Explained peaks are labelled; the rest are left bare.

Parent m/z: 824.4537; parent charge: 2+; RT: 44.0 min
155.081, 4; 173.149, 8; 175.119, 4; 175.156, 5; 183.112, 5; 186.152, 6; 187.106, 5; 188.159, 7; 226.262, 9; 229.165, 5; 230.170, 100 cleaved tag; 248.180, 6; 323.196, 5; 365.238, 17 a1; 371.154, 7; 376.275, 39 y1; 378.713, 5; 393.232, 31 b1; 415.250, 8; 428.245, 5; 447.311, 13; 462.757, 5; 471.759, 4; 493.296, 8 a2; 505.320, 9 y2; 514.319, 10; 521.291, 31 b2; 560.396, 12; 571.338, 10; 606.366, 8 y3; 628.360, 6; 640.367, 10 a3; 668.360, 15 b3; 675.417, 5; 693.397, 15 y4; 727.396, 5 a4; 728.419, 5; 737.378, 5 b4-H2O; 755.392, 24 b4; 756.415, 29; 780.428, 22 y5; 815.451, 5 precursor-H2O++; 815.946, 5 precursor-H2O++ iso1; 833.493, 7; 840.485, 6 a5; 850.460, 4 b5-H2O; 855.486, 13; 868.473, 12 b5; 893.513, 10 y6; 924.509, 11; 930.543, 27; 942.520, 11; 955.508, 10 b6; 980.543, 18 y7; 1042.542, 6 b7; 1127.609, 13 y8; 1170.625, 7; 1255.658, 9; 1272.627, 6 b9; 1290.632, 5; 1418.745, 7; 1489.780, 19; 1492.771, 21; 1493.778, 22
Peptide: [TMT6plex]-YQFSLSSTEK[TMT6plex]
Conf.: 0.99
Elemental formula: C69[13C]8H120N14[15N]2O23 | Calculated mass: 1646.8921 Da | Mass error: +0.4 ppm | Backbone bonds with an ion: 9 of 9 | Precursor neutral mass: 1646.893 Da | Order taken from the database: none

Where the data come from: Species: Homo sapiens. The digestion used trypsin. Which instrument and fragmentation? Orbitrap Fusion and HCD.